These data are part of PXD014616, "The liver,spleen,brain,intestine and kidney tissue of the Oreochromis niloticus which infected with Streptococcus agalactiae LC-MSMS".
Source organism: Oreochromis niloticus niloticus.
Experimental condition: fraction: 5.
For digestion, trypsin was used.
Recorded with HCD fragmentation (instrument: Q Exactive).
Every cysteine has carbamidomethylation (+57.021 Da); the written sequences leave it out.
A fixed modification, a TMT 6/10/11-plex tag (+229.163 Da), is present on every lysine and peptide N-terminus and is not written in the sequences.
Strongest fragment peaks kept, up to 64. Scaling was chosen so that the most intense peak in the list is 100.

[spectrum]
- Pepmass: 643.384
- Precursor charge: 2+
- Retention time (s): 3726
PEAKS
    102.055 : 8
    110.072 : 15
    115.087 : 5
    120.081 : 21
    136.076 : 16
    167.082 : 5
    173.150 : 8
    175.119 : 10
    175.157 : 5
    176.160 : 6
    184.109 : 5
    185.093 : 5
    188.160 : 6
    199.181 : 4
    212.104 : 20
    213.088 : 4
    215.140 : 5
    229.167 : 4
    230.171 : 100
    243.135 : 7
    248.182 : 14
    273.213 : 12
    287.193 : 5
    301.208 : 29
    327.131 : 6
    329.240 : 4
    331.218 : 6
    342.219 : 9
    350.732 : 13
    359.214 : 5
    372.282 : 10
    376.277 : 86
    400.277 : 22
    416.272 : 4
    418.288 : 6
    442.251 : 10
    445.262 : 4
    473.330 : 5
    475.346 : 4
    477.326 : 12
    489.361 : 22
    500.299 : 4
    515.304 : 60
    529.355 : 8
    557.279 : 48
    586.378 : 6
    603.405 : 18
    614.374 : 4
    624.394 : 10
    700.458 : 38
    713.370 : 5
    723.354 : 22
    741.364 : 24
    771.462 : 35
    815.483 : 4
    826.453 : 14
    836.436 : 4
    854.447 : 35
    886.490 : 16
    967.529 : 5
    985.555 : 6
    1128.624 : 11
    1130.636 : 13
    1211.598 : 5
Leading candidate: AVN[Deamidated]FFTK
Match probability: 0.99
Elemental formula: C56[13C]8H98N10[15N]2O15
Theoretical neutral mass: 1284.7484 Da
Backbone bonds with an ion: 6 of 6
Protein: Clathrin heavy chain (cltca, A0A669DRM3)
Species: Oreochromis niloticus
Residues the ladder does not order: none
Peak assignments:
intact tag: 230.171
y1+: 376.277
b3+: 515.304
y4+: 771.462
b1+: 301.208
b2+: 400.277
imm(F): 120.081
y5+: 886.490
y2+: 477.326
a1+: 273.213
a2+: 372.282
y3+: 624.394
y6+: 985.555